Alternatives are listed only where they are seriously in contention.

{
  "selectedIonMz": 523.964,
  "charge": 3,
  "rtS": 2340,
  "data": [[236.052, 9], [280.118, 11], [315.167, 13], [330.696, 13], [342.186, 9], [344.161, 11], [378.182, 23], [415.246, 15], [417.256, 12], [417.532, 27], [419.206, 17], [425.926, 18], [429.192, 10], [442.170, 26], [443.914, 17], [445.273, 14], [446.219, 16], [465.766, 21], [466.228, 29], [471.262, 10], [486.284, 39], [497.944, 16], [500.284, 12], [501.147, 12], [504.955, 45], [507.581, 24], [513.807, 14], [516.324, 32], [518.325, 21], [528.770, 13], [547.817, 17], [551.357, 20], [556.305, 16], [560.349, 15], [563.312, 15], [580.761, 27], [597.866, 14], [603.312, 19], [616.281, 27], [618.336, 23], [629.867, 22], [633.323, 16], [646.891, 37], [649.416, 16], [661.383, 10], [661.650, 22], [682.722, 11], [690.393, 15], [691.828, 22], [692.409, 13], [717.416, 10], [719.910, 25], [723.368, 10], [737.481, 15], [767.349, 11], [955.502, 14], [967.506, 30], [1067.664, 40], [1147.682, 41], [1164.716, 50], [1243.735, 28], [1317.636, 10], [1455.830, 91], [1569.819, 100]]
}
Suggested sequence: GGYQPRPAKVAIGQK [0.95]
PTMs: none
Calculated mass: 1568.8787 Da
Explained intensity: 31%
Neutral mass: 1568.870 Da
Cleavage: one end was not made by the enzyme
Fragment matches: 445.27 [y(4)] | 516.32 [y(5)] | 1067.66 [y(10)] | 1164.72 [y(11)] | 646.89 [y(12)²⁺] | 1455.83 [y(13)] | 504.96 [y(14)³⁺] | 955.50 [b(9)] | 563.31 [b(11)²⁺] | 315.17 [y(3)-NH3] | 1147.68 [y(11)-NH3] | 719.91 [y(13)-NH3²⁺] | 649.42 [int(PRPAKV)]

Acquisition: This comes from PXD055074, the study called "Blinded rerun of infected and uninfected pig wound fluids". The origin of the sample is Sus scrofa domesticus. Conditions of this sample: material: wound fluid from dressing; time: 24 hours post infection (day 1); extract: endogenous peptides (30 kDa filtrate). Digestion: trypsin. The instrument used was timsTOF HT.